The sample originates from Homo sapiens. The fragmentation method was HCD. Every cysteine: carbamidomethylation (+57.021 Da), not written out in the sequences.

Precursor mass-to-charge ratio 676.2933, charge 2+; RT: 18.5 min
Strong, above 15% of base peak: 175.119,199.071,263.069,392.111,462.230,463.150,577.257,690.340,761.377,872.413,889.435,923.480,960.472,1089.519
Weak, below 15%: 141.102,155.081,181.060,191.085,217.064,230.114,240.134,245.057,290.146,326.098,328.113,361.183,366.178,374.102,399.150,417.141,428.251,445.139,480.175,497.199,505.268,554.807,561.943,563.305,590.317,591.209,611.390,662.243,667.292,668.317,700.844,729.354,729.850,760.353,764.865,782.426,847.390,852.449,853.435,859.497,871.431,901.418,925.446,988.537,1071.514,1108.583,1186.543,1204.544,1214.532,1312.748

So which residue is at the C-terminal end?
Arginine [R].

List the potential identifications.
M[+15.9949]DEAQALDTADR, probability 99%

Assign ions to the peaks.
y1 = 175.12 | b2-CH4SO = 199.07 | b2-H2O = 245.06 | b2 = 263.07 | y2 = 290.15 | b3-CH4SO = 328.11 | y3 = 361.18 | b3-H2O = 374.10 | b3 = 392.11 | b4-CH4SO = 399.15 | b4-H2O = 445.14 | y4 = 462.23 | b4 = 463.15 | y5 = 577.26 | b5 = 591.21 | b6 = 662.24 | precursor-H2O++ = 667.29 | y6 = 690.34 | y7 = 761.38 | y8-H2O = 871.43 | y8-NH3 = 872.41 | y8 = 889.44 | y9 = 960.47 | y10 = 1089.52 | y11 = 1204.54

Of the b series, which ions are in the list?
b2, b3, b4, b5 and b6.

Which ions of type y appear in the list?
y1, y2, y3, y4, y5, y6, y7, y8, y9, y10 and y11.

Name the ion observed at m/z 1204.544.
m/z 1204.544: y11, the last 11 residues (DEAQALDTADR), charge 1+.

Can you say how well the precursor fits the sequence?
With a calculated m/z of 676.2934, the error comes to -0.1 ppm.